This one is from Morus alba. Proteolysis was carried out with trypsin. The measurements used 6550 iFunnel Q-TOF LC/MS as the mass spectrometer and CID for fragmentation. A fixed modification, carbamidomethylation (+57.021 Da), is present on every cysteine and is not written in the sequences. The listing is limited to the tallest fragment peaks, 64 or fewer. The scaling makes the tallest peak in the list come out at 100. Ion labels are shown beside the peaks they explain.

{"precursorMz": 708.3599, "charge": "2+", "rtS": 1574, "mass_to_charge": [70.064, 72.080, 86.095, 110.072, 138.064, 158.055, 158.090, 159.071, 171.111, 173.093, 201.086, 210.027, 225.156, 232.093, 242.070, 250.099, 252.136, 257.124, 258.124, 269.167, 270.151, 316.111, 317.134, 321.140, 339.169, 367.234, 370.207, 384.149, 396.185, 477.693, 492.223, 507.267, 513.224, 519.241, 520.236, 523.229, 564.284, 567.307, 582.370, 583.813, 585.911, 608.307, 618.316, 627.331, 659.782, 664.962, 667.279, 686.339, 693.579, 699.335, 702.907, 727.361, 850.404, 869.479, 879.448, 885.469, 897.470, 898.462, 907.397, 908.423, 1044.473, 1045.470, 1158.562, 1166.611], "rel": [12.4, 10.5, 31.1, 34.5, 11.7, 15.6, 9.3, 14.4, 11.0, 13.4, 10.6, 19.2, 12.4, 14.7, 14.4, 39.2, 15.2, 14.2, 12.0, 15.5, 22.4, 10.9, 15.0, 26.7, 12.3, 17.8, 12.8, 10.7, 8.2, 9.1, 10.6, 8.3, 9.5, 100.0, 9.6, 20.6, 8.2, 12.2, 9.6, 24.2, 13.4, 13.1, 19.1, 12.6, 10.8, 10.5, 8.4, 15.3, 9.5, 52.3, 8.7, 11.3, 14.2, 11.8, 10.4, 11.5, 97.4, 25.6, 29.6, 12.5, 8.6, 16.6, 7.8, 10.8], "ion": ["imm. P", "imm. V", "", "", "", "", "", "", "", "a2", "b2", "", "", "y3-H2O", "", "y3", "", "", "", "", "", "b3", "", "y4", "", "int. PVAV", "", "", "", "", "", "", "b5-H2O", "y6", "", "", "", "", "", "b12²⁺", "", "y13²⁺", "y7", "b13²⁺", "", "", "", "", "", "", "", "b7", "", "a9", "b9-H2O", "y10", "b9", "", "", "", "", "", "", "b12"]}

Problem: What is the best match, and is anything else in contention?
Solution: AEDSKPVAVPTASGS - 0.90

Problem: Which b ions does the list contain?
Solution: b2, b3, b7, b9, b12 and b13.